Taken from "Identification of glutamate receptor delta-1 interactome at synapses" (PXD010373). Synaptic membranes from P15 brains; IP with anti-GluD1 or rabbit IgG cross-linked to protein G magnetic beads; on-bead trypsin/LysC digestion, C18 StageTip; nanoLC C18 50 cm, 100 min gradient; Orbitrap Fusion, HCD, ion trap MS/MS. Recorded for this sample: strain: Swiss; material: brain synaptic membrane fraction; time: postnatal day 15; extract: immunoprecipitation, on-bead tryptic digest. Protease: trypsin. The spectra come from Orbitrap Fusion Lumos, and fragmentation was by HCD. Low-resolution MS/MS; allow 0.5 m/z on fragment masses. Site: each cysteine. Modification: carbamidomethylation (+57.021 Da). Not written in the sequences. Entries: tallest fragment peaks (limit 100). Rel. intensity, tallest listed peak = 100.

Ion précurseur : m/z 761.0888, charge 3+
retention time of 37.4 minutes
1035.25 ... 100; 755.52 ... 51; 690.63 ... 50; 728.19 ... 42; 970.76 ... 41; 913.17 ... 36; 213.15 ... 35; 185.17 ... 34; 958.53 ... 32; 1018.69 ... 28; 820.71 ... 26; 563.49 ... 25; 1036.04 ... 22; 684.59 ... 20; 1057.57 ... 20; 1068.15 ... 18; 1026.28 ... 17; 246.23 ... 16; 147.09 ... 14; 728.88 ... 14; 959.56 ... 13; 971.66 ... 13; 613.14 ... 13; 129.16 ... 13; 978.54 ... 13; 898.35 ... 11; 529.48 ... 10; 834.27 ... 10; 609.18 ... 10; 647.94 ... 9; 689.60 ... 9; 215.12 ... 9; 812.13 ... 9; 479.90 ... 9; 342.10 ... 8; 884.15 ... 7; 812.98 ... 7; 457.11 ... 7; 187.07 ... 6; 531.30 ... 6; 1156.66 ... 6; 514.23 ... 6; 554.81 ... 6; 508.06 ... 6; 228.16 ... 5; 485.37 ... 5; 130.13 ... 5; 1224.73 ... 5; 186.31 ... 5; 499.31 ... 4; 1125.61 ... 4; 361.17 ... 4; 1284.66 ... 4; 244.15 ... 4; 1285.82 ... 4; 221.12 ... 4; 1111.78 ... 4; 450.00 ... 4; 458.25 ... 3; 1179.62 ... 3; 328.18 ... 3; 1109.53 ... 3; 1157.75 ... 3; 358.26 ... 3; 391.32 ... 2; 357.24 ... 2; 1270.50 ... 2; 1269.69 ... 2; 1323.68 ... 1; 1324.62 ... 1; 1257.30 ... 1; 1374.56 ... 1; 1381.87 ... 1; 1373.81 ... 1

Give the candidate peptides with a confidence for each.
VLEDGKQQVQVVGLQEREVK
Est. probability: 0.99

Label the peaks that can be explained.
| m/z | ion |
|---|---|
| 147.09 | y1 |
| 246.23 | y2 |
| 531.30 | y4 |
| 958.53 | y8 |
| 479.90 | y8(2+) |
| 1057.57 | y9 |
| 529.48 | y9(2+) |
| 1156.66 | y10 |
| 1284.66 | y11 |
| 820.71 | y14(2+) |
| 913.17 | y16(2+) |
| 609.18 | y16(3+) |
| 970.76 | y17(2+) |
| 1035.25 | y18(2+) |
| 728.19 | y19(3+) |
| 213.15 | b2 |
| 342.10 | b3 |
| 457.11 | b4 |
| 514.23 | b5 |
| 898.35 | b8 |
| 499.31 | b9(2+) |
| 1125.61 | b10 |
| 563.49 | b10(2+) |
| 1224.73 | b11 |
| 613.14 | b11(2+) |
| 1323.68 | b12 |
| 1018.69 | b18(2+) |
| 1068.15 | b19(2+) |
| 129.16 | y1-H2O |
| 228.16 | y2-H2O |
| 357.24 | y3-H2O |
| 358.26 | y3-NH3 |
| 1026.28 | y18-H2O(2+) |
| 185.17 | a2 |
| 690.63 | y18(3+) or b13(2+) |
| 959.56 | y8 M+1 |
| 1157.75 | y10 M+1 |
| 1285.82 | y11 M+1 |
| 1324.62 | b12 M+1 |

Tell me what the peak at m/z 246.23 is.
At m/z 246.23 the ion is y2, which denotes the last 2 residues (VK), charge 1+.

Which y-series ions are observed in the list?
y1, y2, y4, y8, y9, y10, y11, y14, y16, y17, y18 and y19.